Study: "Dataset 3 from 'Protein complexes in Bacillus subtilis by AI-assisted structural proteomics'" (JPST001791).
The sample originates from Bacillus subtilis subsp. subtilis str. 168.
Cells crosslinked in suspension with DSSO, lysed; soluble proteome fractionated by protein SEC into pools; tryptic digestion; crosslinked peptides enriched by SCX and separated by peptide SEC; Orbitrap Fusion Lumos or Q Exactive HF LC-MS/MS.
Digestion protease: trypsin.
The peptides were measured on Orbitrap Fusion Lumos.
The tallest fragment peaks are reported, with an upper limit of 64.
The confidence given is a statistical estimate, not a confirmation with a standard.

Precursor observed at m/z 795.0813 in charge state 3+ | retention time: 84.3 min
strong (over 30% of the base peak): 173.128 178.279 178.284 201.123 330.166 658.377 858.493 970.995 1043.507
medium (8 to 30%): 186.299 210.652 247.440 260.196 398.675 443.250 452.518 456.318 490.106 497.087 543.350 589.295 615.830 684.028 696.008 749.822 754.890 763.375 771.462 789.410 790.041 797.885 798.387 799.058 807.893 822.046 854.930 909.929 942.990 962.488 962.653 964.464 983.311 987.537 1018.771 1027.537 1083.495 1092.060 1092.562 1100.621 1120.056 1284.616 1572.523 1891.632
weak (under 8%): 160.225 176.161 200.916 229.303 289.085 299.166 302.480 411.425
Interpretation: SLELGEYFKSELESIDSPVIK
Reliability: 0.99
Formula: C108H171N23O37
Precursor mass error: +0.6 ppm
Organism: Bacillus subtilis
Residues the ladder does not order: S1-L2, G5-E11, P18-V19, I20-K21
Peaks accounted for: a2 (173.128); b2 (201.123); y2 (260.196); b3 (330.166); b4 (443.250); y4 (456.318); y5 (543.350); y6 (658.377); b13++ (763.375); y7 (771.462); precursor-NH3+++ (789.410); b14-H2O++ (797.885); b14-H2O++ M+1 (798.387); y8 (858.493); y17-NH3++ (962.488); b17++ (964.464); y17++ (970.995); y9 (987.537); y18++ (1027.537); y19++ (1092.060); y19++ M+1 (1092.562); y10 (1100.621)